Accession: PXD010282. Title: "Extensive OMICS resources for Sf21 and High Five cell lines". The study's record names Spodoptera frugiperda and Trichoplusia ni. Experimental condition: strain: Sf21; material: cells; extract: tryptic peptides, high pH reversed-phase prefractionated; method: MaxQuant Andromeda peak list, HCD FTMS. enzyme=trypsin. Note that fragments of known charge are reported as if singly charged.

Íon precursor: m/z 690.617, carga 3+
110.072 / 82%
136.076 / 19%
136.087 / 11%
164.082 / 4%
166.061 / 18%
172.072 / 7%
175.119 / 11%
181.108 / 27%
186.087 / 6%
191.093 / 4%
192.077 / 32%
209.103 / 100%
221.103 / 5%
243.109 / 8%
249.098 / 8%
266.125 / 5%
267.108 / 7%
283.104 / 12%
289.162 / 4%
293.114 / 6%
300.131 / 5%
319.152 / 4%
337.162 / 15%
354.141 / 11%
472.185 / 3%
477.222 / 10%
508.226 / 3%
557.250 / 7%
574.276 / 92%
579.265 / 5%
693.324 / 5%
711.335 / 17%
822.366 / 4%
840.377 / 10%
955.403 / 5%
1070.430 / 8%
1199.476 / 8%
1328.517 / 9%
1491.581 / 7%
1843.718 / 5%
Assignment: AHQGNAYEEDDEHPGMNR
How sure: 99%
Modified residues: none
Theoretical neutral mass: 2068.8293 Da
Bond coverage: 14 of 17
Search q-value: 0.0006
Measured neutral mass: 2068.829 Da
Order not shown by the fragments: A1-H2, G4-N5, G15-M16
Explained peaks: imm H = 110.072 | imm Y = 136.076 | internal-GN = 172.072 | y1 = 175.119 | a2 = 181.108 | internal-QG = 186.087 | b2-H2O = 191.093 | b2 = 209.103 | internal-GNA = 243.109 | internal-EH-H2O = 249.098 | internal-HQ = 266.125 | internal-EH = 267.108 | y2 = 289.162 | internal-YE = 293.114 | internal-QGN = 300.131 | b3-H2O = 319.152 | b3 = 337.162 | y4 = 477.222 | b5 = 508.226 | y5-NH3 = 557.250 | y5 = 574.276 | b6 = 579.265 | y6 = 711.335 | y7-H2O = 822.366 | y7 = 840.377 | y8 = 955.403 | y9 = 1070.430 | y10 = 1199.476 | y11 = 1328.517 | y12 = 1491.581 | y16-H2O = 1843.718